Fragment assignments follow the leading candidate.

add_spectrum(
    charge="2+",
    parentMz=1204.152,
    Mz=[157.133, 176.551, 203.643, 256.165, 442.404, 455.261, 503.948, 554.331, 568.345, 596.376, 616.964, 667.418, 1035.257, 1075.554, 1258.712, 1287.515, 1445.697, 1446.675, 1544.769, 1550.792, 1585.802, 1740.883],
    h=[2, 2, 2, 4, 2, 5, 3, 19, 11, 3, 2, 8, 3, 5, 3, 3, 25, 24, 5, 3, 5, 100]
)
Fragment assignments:
| m/z | ion |
|---|---|
| 1075.554 | y10 |
| 1445.697 | y14 |
| 1544.769 | y15 |
| 1740.883 | y17 |
| 256.165 | b3 |
| 568.345 | b7 |
| 667.418 | b8 |
| 157.133 | a2 |
Top candidate: AIAIAAGVPVVPGTDAPITSLHEAH (confidence 90%)
Mods: none
Calculated mass: 2406.2907 Da
Explained intensity: 67%
Backbone bonds with an ion: 6 of 24
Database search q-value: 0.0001
Source protein: Pyruvate carboxylase, mitochondrial (PC, P11498)
Location: 157-181
Organism: Homo sapiens
Observed mass: 2406.289 Da
Cleavage: one end was not made by the enzyme
Order taken from the database: A1-A3, I4-G7, P9-V10, P12-D15, A16-H25

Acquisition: The biological source of the sample is Homo sapiens. Recorded for this sample: strain: HCT116; material: cells; treatment: doxorubicin and biotin; dose: doxorubicin 1 µM; biotin 50 µM; time: 24 h; medium: McCoy's 5A with dialyzed FBS; extract: streptavidin enrichment of biotinylated proteins. Proteins were proteolysed with trypsin. The spectra were recorded on Q Exactive. Fragment peaks have been charge-reduced to 1+ wherever their charge could be determined.